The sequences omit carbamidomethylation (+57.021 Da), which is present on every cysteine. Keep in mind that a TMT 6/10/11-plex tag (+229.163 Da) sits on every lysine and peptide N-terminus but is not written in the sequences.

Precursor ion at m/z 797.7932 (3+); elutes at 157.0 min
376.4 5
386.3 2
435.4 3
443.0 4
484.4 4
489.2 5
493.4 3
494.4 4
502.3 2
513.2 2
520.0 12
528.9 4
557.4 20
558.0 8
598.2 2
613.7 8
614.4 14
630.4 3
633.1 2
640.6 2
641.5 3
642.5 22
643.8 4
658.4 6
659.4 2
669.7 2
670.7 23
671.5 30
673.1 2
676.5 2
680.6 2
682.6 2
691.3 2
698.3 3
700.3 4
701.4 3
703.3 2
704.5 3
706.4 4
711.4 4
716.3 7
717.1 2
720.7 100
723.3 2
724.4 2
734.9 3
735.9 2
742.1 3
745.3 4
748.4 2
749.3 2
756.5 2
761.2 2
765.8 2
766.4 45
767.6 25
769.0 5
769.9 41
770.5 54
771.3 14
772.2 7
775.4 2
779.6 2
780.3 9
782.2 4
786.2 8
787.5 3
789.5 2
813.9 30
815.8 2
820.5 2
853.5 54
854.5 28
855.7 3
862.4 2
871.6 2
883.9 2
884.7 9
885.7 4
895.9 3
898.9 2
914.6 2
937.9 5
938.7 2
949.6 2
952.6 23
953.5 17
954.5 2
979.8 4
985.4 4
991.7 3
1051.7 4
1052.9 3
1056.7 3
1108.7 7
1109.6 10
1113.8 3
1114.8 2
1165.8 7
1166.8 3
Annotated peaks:
720.7,b(14)(2+)
853.5,y(7)
766.4,y(6)
769.9,b(15)(2+)
813.9,b(16)(2+)
854.5,y(7) iso1
767.6,y(6) iso1
952.6,y(8)
642.5,b(12)(2+)
557.4,b(10)(2+)
953.5,y(8) iso1
1109.6,b(21)(2+)
884.7,b(7)
1165.8,y(11)
1108.7,y(10)
658.4,b(5)
885.7,b(7) iso1
1051.7,y(9)
1166.8,y(11) iso1
1056.7,b(9)
1113.8,b(10)
435.4,y(3)
1052.9,y(9) iso1
659.4,b(5) iso1
1114.8,b(10) iso1
Assignment: SANGVILTAGLGGVVSPAYFLR, 99%
PTMs: only the fixed ones; Calculated mass: 2390.3525 Da; Mass error: +2.2 ppm; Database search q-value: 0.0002; From protein: 2'-phosphotransferase (PAPYR_717, A0ABQ8V0V5); Species: Paratrimastix pyriformis; Precursor neutral mass: 2390.358 Da; Stretches of unproven order: S1-V5, T8-A9, P17-Y19, F20-L21

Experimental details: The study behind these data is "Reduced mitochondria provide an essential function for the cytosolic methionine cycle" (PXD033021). Organism of origin: Paratrimastix pyriformis. Conditions of this sample: material: cells; tmt channels: differential centrifugation subcellular fractions (LOPIT). The peptides result from digestion with trypsin. Fragmentation was carried out by CID, with Orbitrap Fusion as the instrument. The fragment scans are low resolution (about ±0.5 m/z).